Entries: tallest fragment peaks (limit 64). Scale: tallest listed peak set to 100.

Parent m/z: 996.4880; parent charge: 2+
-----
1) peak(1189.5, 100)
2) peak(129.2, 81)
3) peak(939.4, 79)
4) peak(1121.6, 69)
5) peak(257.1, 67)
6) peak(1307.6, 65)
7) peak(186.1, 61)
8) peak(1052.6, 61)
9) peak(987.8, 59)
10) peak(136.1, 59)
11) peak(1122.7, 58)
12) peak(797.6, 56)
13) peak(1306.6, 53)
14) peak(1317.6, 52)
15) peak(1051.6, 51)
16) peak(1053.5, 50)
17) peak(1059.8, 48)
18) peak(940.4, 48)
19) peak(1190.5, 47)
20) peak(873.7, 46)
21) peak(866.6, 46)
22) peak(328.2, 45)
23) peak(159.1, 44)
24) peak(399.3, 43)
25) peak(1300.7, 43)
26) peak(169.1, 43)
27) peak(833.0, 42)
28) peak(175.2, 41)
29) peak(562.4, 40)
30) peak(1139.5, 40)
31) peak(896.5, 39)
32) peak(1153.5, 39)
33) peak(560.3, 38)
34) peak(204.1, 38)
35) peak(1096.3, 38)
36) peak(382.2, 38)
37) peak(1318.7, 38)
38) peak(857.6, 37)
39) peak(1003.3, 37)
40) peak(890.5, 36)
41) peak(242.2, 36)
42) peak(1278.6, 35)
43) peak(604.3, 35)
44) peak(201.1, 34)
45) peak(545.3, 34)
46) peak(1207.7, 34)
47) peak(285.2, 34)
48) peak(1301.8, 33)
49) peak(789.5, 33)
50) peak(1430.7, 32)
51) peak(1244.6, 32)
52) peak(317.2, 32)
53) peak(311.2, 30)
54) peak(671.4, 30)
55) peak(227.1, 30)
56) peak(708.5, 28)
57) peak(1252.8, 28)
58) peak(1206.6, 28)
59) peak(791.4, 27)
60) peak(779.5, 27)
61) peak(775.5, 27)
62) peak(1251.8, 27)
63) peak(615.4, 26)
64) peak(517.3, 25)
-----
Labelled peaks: 317.2 = y3 +GIK, 560.3 = y5 +NE, 939.4 = y8 +CFE, 1052.6 = y9 +L, 1189.5 = y10 +H, 1317.6 = y11 +Q, 1430.7 = y12 +L, 797.6 = y13^2 +Y, 833.0 = y14^2 +A, 186.1 = b2 +AN, 257.1 = b3 +A, 328.2 = b4 +A, 399.3 = b5 +A, 242.2 = y2-18, 169.1 = b2-17, 382.2 = b5-17, 775.5 = a8, 987.8 = precursor-18^2, 136.1 = immonium Y, 1190.5 = y10 M+1, 1318.7 = y11 M+1
Candidate: ANAAAYLQHLCFENEGIK [99%]
PTMs: none
Calculated mass: 1990.9571 Da
Matched intensity: 38%
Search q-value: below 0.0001
Order taken from the database: A1-N2, C11-E13, N14-E15, G16-K18

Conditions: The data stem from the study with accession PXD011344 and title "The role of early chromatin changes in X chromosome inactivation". The sample comes from Mus musculus. Experimental condition: strain: TX1072 female embryonic stem cell line or derived clone; material: embryonic stem cell nuclear extract; extract: anti-FLAG immunoprecipitation, on-bead digest. For digestion, trypsin was used. Instrument: Orbitrap Fusion, HCD. Low-resolution MS/MS; allow 0.5 m/z on fragment masses.